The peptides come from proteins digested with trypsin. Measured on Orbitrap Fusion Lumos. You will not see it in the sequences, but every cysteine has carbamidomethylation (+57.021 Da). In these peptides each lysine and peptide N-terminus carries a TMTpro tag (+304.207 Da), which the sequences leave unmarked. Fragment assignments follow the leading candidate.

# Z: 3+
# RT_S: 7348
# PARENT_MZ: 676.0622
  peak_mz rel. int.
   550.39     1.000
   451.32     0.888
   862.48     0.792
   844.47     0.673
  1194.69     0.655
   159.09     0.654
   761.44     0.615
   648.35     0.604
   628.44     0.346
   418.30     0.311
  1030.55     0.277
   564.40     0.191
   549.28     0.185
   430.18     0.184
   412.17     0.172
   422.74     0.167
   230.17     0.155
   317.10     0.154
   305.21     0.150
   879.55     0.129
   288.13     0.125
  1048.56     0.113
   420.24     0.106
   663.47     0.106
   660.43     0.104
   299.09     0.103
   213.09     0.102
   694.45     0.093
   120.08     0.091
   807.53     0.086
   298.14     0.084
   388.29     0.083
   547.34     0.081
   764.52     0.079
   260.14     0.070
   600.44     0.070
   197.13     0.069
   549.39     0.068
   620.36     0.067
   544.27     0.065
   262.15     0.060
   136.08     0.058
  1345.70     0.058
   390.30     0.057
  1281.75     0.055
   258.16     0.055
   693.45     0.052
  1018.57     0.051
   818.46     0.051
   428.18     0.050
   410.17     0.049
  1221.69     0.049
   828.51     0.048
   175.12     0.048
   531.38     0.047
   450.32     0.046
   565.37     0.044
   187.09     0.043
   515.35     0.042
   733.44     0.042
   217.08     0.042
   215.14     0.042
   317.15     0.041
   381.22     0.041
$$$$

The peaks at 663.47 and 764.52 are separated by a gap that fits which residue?
The gap is 101.05, which matches threonine (T), residue mass 101.05.

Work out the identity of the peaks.
Imm-W	159.09
internal-IT-H2O	197.13
internal-IT	215.14
internal-DT	217.08
internal-TW-CO	260.14
internal-TW	288.13
intact tag	305.21
b1	420.24
y1	451.32
b2	549.28
y2	550.39
a3	620.36
b3	648.35
y3	663.47
a4	733.44
b4	761.44
y4	764.52
b5-H2O	844.47
b5	862.48
y5	879.55
b6-H2O	1030.55
b6	1048.56
b9-H2O	1345.70

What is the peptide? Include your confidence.
DEVITWVDTIVK (99%)

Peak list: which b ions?
b1, b2, b3, b4, b5 and b6.

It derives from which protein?
Integrin beta-5 (Itgb5, O70309), residues 663 to 674.

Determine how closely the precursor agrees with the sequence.
Referenced to the computed m/z of 676.0621, the error is +0.2 ppm.

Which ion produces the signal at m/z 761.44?
m/z 761.44 is due to b4, that is, the first 4 residues (DEVI), charge 1+.